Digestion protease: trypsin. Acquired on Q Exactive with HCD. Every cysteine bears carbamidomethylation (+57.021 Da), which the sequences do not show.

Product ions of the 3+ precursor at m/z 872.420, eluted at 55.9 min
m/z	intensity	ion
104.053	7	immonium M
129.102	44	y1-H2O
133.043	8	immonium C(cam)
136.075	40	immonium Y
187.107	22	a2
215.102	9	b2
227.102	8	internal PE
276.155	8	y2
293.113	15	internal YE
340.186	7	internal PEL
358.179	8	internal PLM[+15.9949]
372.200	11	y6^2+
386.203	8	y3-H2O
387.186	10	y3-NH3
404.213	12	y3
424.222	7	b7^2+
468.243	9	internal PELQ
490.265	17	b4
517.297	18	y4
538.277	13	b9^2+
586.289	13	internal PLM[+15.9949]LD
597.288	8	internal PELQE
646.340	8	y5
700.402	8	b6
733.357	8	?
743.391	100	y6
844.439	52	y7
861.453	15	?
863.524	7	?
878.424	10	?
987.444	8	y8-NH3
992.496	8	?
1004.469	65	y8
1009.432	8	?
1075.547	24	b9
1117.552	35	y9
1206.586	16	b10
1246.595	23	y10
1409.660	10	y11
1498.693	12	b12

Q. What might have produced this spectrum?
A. DVKFPLM[+15.9949]LDMYELCTPELQEK - secure